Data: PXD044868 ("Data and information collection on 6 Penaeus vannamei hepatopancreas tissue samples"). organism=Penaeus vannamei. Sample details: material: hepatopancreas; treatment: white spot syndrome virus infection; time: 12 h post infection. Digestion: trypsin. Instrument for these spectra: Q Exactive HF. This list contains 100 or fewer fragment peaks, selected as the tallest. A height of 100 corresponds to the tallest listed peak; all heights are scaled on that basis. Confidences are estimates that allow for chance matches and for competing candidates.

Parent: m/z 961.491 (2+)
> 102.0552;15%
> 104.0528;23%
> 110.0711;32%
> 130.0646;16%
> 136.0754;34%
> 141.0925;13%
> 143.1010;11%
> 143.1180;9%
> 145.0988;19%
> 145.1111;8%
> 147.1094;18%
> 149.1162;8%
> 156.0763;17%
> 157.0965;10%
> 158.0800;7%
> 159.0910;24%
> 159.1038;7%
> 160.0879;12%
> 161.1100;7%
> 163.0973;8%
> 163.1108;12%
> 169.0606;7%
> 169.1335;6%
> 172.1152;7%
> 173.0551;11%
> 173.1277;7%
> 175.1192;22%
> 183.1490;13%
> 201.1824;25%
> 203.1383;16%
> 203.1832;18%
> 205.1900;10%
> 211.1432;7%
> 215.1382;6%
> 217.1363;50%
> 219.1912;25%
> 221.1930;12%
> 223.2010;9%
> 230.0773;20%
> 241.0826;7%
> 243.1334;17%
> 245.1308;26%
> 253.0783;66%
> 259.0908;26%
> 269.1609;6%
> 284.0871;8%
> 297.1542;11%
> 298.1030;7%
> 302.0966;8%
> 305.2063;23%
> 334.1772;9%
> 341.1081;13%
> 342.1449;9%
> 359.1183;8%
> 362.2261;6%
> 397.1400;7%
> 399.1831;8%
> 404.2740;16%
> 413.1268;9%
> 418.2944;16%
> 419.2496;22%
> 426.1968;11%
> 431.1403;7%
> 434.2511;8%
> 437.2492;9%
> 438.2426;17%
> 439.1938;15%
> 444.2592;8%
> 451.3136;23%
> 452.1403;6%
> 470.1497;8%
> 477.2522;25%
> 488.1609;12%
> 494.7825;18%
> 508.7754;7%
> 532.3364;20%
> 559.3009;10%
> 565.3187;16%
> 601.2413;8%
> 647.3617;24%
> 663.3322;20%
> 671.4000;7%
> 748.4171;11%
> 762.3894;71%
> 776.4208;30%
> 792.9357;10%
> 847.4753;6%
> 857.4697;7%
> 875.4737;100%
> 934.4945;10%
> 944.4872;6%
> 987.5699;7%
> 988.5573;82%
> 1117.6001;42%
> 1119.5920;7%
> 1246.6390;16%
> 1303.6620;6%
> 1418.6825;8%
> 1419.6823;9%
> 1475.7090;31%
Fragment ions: 102.06 (immonium E) | 104.05 (immonium M) | 203.14 (y2) | 230.08 (int GDG) | 284.09 (int EGD-H2O) | 302.10 (int EGD) | 334.18 (y3) | 359.12 (int EGDG) | 419.25 (b1) | 431.14 (int EEGD) | 532.34 (b2) | 647.36 (b3) | 762.39 (b4) | 847.48 (a5) | 857.47 (b5-H2O) | 875.47 (b5) | 988.56 (b6) | 1117.60 (b7) | 1246.64 (b8) | 1303.66 (b9) | 1418.68 (b10) | 1419.68 (b10 13C) | 1475.71 (b11)
Best candidate: [iTRAQ8plex]-NIDDIIEEGDGIMIA (confidence 99%)
Modifications: an iTRAQ 8-plex tag on the N-terminus | Theoretical neutral mass: 1920.9657 Da | Cleavages seen: 13 of 14 | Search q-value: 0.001 | Measured neutral mass: 1920.967 Da | Residues the ladder does not order: I14-A15